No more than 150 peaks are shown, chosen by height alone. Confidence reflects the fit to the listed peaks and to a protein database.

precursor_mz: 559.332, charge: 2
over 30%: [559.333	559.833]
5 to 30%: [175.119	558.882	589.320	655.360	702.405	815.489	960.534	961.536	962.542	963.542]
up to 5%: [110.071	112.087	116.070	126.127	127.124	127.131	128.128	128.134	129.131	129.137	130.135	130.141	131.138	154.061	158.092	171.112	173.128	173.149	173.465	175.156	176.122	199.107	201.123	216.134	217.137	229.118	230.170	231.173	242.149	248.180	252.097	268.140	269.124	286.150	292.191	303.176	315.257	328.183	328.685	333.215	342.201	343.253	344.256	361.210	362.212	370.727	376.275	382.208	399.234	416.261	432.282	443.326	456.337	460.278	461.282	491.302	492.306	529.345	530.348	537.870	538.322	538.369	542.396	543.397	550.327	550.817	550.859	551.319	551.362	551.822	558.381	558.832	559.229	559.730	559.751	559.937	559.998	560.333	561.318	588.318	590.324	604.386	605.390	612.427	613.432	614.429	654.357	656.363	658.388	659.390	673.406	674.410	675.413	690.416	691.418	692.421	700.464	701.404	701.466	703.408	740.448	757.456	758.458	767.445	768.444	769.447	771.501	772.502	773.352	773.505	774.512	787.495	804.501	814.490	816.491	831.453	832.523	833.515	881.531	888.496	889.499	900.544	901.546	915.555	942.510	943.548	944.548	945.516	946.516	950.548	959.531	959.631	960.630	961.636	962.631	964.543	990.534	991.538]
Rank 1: (+229.16)-MVEIIQR
Conf.: 85%
Alternatives: (+229.16)-MVELLQR [10%]
Modifications: a TMT 6/10/11-plex tag on the N-terminus
Molecular formula: C46[13C]4H89N12[15N]O13S
Intensity explained: 70%
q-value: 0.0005
Observed mass: 1116.649 Da
What each peak is for the leading candidate:
- y1 +R, 175.12
- y2 +Q, 303.18
- y3 +I, 416.26
- y4 +I, 529.35
- y5 +E, 658.39
- y6 +V, 757.46
- b1 +(+229.16)-M, 361.21
- b2 +V, 460.28
- b3 +E, 589.32
- b4 +I, 702.41
- b5 +I, 815.49
- b6 +Q, 943.55
- y1-NH3, 158.09
- y2-NH3, 286.15
- y3-NH3, 399.23
- a1, 333.22
- a2, 432.28
- a4, 674.41
- a5, 787.50
- a6, 915.56
- precursor-H2O²⁺, 550.33
- precursor-NH3²⁺, 550.82
- precursor²⁺, 559.33
- internal-VEI, 342.20
- immonium R-NH3, 112.09
- cleaved tag, 230.17
- reporter, 126.13
- reporter, 127.12
- reporter, 127.13
- reporter, 128.13
- reporter, 128.13
- reporter, 129.13
- reporter, 129.14
- reporter, 130.14
- reporter, 130.14
- reporter, 131.14
- y1 M+1, 176.12
- cleaved tag M+1, 231.17
- b1 M+1, 362.21
- b2 M+1, 461.28
- y4 M+1, 530.35
- precursor-NH3²⁺ M+1, 551.32
- precursor-NH3²⁺ M+2, 551.82
- precursor²⁺ M+1, 559.83
- precursor²⁺ M+2, 560.33
- b3 M+1, 590.32
- y5 M+1, 659.39
- a4 M+1, 675.41
- b4 M+1, 703.41
- y6 M+1, 758.46
- b5 M+1, 816.49
- b6 M+1, 944.55

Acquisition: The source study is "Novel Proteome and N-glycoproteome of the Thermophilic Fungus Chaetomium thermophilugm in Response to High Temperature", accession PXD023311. The sample under study is from Thermochaetoides thermophila. The sample: strain: CGMCC 3.17990; material: mycelium; medium: CCM medium; time: 3 days growth; temperature: 30, 50 and 55 °C mixed in one TMT set; fraction: 11. The protease here was trypsin. Mass spectrometer: Q Exactive Plus. Fragmentation method: HCD.